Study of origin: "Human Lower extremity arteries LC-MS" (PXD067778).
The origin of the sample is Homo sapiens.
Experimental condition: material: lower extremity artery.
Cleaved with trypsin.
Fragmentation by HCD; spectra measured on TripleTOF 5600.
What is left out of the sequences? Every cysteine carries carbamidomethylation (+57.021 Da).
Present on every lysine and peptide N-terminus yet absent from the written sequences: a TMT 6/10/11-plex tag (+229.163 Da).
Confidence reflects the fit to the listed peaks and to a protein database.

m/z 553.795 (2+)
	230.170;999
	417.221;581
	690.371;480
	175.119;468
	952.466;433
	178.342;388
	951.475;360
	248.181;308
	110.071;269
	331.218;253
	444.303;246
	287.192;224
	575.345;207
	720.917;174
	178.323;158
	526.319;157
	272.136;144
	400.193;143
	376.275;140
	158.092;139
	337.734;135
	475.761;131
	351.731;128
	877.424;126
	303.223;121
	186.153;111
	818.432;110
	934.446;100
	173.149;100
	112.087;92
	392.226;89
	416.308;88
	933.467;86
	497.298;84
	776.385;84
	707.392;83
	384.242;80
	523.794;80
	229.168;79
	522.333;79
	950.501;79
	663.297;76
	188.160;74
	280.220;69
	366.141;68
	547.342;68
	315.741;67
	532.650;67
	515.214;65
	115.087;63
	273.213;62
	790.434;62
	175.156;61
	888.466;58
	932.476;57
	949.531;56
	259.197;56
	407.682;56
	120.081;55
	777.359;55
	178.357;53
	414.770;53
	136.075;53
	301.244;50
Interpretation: TIMDQNR (very strong)
Backbone bonds with an ion: 6 of 6; Neutral mass: 1105.575 Da; Order taken from the database: none
Identified fragments: immonium R-NH3 = 112.087 | y1-NH3 = 158.092 | y1 = 175.119 | intact tag = 230.170 | y2-NH3 = 272.136 | a1 = 303.223 | b1 = 331.218 | y3-NH3 = 400.193 | a2 = 416.308 | y3 = 417.221 | b2 = 444.303 | a3 = 547.342 | b3 = 575.345 | y5 = 663.297 | b4 = 690.371 | y6 = 776.385 | a5 = 790.434 | b5 = 818.432 | b6 = 932.476